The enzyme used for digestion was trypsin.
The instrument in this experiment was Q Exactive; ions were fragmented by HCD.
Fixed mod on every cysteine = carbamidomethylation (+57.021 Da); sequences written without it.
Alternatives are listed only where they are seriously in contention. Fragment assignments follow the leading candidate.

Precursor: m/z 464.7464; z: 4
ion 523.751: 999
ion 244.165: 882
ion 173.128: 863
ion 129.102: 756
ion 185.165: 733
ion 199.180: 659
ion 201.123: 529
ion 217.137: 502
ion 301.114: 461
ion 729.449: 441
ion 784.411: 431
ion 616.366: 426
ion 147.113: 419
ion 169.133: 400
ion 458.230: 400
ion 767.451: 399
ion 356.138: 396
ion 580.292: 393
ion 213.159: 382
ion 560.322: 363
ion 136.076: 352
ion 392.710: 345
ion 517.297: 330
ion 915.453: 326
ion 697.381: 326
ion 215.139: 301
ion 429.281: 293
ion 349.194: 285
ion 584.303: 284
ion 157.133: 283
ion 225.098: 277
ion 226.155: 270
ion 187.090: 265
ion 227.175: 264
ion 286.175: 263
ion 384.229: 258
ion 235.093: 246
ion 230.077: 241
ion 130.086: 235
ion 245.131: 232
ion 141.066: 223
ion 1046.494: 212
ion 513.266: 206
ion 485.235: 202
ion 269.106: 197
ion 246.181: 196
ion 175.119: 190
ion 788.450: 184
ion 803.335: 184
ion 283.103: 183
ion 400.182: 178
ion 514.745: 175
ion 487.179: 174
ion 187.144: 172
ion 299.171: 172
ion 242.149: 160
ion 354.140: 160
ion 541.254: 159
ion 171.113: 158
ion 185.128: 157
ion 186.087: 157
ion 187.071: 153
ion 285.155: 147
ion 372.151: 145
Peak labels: 147.113 [y1]; 244.165 [y2]; 429.281 [y4]; 560.322 [y5]; 349.194 [y6++]; 784.411 [y7]; 392.710 [y7++]; 915.453 [y8]; 458.230 [y8++]; 1046.494 [y9]; 523.751 [y9++]; 580.292 [y10++]; 213.159 [b2]; 513.266 [b6]; 584.303 [b7]; 697.381 [b8]; 129.102 [y1-H2O]; 130.086 [y1-NH3]; 226.155 [y2-H2O]; 514.745 [y9-H2O++]; 185.165 [a2]; 186.087 [internal-GGA]; 230.077 [internal-DGG]; 242.149 [internal-GAL]; 299.171 [internal-GGAL]; 301.114 [internal-ADGG]; 356.138 [internal-MSH]; 487.179 [internal-MMSH]
First choice: VLADGGALIMMSHMGKPK (confidence 99%)
PTMs: none | Molecular formula: C80H138N22O22S3 | Matched intensity: 50% | Backbone bonds with an ion: 12 of 17 | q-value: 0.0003 | Precursor neutral mass: 1854.956 Da | Residues the ladder does not order: V1-L2, A3-G6, G15-K16